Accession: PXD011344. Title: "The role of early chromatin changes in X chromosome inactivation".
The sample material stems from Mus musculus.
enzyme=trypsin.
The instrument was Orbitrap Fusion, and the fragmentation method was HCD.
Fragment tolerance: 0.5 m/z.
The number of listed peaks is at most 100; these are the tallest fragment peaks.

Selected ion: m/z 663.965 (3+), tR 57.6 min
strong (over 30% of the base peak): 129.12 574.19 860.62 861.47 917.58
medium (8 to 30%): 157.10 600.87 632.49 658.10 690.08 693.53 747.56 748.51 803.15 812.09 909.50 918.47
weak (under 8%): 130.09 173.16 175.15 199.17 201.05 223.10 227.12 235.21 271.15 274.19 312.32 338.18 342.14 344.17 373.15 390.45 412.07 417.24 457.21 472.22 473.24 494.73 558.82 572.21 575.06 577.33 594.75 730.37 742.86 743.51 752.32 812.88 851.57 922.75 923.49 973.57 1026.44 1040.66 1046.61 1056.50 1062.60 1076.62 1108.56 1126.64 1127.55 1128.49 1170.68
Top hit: GVNPEDDFQREMSFYR 0.99
Modifications: none
Share of listed intensity explained: 57%
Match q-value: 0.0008
Protein: Probable rRNA-processing protein EBP2 (Ebna1bp2, Q9D903)
Residues: 95-110
Species: Mus musculus
Order not shown by the fragments: G1-V2, R10-M12, S13-F14
Fragment ions:
860.62 y13^2+
574.19 y13^3+
917.58 y14^2+
129.12 a2
812.09 y12^2+
632.49 y9^2+
747.56 y11^2+
690.08 y10^2+
157.10 b2
803.15 y12-H2O^2+ or y12-NH3^2+
658.10 parent-H2O^3+
175.15 y1
494.73 y7^2+
271.15 b3
558.82 y8^2+
572.21 y4
338.18 y2